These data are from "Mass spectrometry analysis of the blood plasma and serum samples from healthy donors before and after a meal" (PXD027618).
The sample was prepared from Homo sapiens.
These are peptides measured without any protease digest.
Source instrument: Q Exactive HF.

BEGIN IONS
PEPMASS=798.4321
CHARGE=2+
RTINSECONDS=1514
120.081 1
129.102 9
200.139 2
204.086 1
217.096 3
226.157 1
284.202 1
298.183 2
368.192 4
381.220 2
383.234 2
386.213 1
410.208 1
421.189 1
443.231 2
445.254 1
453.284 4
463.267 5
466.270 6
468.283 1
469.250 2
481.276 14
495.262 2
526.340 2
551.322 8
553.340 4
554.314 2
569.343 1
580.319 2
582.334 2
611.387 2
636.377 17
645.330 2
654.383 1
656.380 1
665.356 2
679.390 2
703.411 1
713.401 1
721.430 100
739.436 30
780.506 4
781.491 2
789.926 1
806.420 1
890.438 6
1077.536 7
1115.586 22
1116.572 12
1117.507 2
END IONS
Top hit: (-17.03)-QGAKIPKPEASFSPR (low)
Neutral mass: 1594.850 Da
Peaks accounted for:
| m/z | ion |
|---|---|
| 120.081 | imm(F) |
| 368.192 | b4 |
| 453.284 | a5 |
| 463.267 | b5-18 |
| 481.276 | b5 |
| 789.926 | prec-17^2+ |
| 890.438 | y8 |
| 1115.586 | y10 |
| 1116.572 | y10 M+1 |